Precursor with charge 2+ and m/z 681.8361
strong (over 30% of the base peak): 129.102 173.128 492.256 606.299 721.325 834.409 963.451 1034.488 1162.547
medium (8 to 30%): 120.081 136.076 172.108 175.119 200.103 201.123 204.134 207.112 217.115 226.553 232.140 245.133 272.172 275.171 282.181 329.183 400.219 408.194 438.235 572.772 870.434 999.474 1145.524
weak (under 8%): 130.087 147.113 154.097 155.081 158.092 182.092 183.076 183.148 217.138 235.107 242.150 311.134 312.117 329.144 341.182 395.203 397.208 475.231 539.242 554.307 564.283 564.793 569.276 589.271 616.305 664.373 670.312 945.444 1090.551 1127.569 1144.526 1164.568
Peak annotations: y1 +R = 175.119, y2 +G = 232.140, y3 +Y = 395.203, y4 +P = 492.256, y5 +N = 606.299, y6 +D = 721.325, y7 +L = 834.409, y8 +E = 963.451, y9 +A = 1034.488, y10 +Q = 1162.547, b2 +SI = 201.123, b3 +Q = 329.183, b4 +A = 400.219, y1-NH3 = 158.092, y4-NH3 = 475.231, y5-NH3 = 589.271, y8-H2O = 945.444, y10-NH3 = 1145.524, y10-H2O++ = 572.772, a2 = 173.128, int QA-CO = 172.108, int QA = 200.103, int IQ = 242.150, int QAE-H2O = 311.134, int QAE = 329.144, imm(Y) = 136.076
Leading candidate: SIQAELDNPYGR
Posterior probability: 99%
Other contenders: nothing close
Modifications: none; Elemental formula: C58H91N17O21; Intensity explained: 66%; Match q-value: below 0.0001; Protein: WxcM-like protein,NAD dependent epimerase/dehydratase family protein (Ferpe_0105, H9U9S4); Protein's organism: Fervidobacterium pennivorans

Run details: This sample is of Fervidobacterium pennivorans DSM 9078 origin. Sample conditions: strain: DSM 9078; genome: CP003260. Proteolysis was carried out with trypsin. The mass spectrometer used for acquisition was Orbitrap Exploris 480.